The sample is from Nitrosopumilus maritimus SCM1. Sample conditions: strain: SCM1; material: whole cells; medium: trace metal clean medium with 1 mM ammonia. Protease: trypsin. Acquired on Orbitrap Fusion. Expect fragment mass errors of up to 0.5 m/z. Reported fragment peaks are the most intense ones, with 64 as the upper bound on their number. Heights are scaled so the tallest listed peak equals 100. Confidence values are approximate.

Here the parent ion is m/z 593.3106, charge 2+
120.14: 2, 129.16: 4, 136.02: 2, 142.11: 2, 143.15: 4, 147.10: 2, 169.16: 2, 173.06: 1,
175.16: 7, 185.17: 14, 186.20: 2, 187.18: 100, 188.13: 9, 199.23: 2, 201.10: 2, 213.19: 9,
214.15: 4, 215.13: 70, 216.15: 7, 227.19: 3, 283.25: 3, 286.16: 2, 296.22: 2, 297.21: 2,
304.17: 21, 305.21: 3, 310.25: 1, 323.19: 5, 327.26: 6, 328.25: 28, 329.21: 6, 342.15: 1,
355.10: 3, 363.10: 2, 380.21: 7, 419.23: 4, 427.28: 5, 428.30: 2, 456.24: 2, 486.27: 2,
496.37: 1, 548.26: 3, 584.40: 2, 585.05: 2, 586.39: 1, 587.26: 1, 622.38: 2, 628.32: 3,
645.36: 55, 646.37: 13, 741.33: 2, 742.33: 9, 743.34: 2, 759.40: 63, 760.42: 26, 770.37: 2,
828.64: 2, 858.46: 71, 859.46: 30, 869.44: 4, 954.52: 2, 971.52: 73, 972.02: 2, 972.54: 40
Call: TIIVNPEDER - 0.99
PTMs: none | Precursor mass error: +2.5 ppm | Cleavages seen: 8 of 9 | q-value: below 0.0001 | Protein match: Valine--tRNA ligase (Nmar_1477, A9A4R9) | Order not fixed by the main ion series: T1-I2
Annotation: y1 +R at 175.16; y2 +E at 304.17; y3 +D at 419.23; y4 +E at 548.26; y5 +P at 645.36; y5^2 at 323.19; y6 +N at 759.40; y6^2 at 380.21; y7 +V at 858.46; y8 +I at 971.52; b2 +TI at 215.13; b3 +I at 328.25; b4 +V at 427.28; y2-18 at 286.16; y5-17 at 628.32; y6-18 at 741.33; y6-17 at 742.33; y8-17 at 954.52; a2 at 187.18; parent-18^2 at 584.40; y5 M+1 at 646.37; y6-17 M+1 at 743.34; y6 M+1 at 760.42; y7 M+1 at 859.46